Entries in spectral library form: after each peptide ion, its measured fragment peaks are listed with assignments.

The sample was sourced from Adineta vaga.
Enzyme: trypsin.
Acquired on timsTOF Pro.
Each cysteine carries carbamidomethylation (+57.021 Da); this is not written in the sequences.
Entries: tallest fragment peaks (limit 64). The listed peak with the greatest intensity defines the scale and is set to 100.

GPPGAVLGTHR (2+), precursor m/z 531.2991
#1 [907.5101]=100 <y9>
#2 [810.4588]=35 <y8>
#3 [682.3981]=25 <y6>
#4 [583.3316]=18 <y5>
#5 [540.2959]=13
#6 [705.3222]=13
#7 [502.7890]=12 <y10^2+>
#8 [753.4355]=12 <y7>
#9 [288.2033]=12
#10 [890.4911]=10 <y9-17>
#11 [782.4242]=9
#12 [842.3752]=8
#13 [470.2514]=8 <y4>
#14 [454.2589]=8 <y9^2+>
#15 [539.2961]=8
#16 [668.3356]=8
#17 [421.1947]=7
#18 [704.3214]=6
#19 [252.1071]=5
#20 [413.2285]=5 <y3>
#21 [791.4376]=5
#22 [599.3418]=5
#23 [462.2772]=4
#24 [806.3426]=4
#25 [461.2747]=4
#26 [907.4498]=4
#27 [781.4224]=4
#28 [533.2744]=4
#29 [221.1033]=4
#30 [555.1892]=4
#31 [736.3979]=4
#32 [847.4828]=4
#33 [522.2930]=4 <precursor-18^2+>
#34 [380.1924]=4 <b5>
#35 [566.3068]=3 <y5-17>
#36 [650.3297]=3
#37 [251.1020]=3
#38 [393.1827]=3
#39 [503.7819]=3
#40 [811.4874]=3
#41 [670.3326]=3
#42 [932.5219]=3
#43 [652.3275]=3
#44 [735.4017]=3
#45 [471.2487]=3
#46 [480.2690]=3
#47 [733.3911]=2
#48 [271.1497]=2
#49 [554.1849]=2
#50 [356.2125]=2
#51 [461.2554]=2 <b6-18>
#52 [662.3967]=2
#53 [479.2596]=2 <b6>
#54 [226.1536]=2
#55 [907.3889]=2
#56 [766.4338]=2
#57 [589.2958]=2
#58 [533.2891]=2
#59 [515.2866]=2
#60 [751.4169]=2
#61 [275.6420]=2
#62 [546.2687]=2
#63 [689.3054]=2
#64 [324.1297]=2
Probability: 99%

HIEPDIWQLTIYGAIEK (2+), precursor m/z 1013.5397
#1 [857.4159]=100
#2 [380.1946]=77 <b3>
#3 [958.4578]=70
#4 [1015.9988]=67
#5 [362.1823]=61 <b3-18>
#6 [697.3771]=55
#7 [517.3033]=47 <y5>
#8 [823.8848]=41
#9 [1071.5476]=41
#10 [928.9529]=35
#11 [1015.4722]=34
#12 [705.3577]=33 <b6>
#13 [1006.5010]=32
#14 [810.4560]=31
#15 [888.9601]=29
#16 [359.1557]=27
#17 [840.4077]=27
#18 [251.1509]=27 <b2>
#19 [617.3190]=27 <b10^2+>
#20 [619.3514]=26
#21 [1133.5652]=25
#22 [1004.4885]=25
#23 [680.3536]=25 <y6>
#24 [1005.4684]=25
#25 [1007.5698]=25 <y9>
#26 [529.2654]=24
#27 [939.4473]=23
#28 [895.4966]=23
#29 [902.4765]=22
#30 [914.4777]=21
#31 [823.9372]=21 <y14^2+>
#32 [592.2806]=21 <b5>
#33 [740.3885]=21
#34 [444.7221]=21
#35 [625.3253]=21
#36 [665.8559]=21
#37 [793.4449]=20 <y7>
#38 [488.3175]=20
#39 [1004.5247]=19 <precursor-18^2+>
#40 [223.1550]=19 <a2>
#41 [313.1839]=19
#42 [553.2012]=19
#43 [1003.3127]=19
#44 [370.2148]=19
#45 [499.2700]=18
#46 [1098.1257]=18
#47 [754.3577]=18
#48 [1182.0950]=18
#49 [741.3827]=18
#50 [810.9153]=18 <b14-17^2+>
#51 [505.2742]=17
#52 [819.9228]=17
#53 [1203.6243]=17
#54 [376.2268]=17
#55 [460.2194]=17
#56 [487.2536]=16
#57 [527.7679]=16
#58 [826.8687]=16
#59 [355.2752]=16
#60 [1135.6508]=16 <y10>
#61 [454.2673]=15
#62 [776.3585]=15
#63 [427.1190]=15
#64 [674.8632]=15
Probability: 99%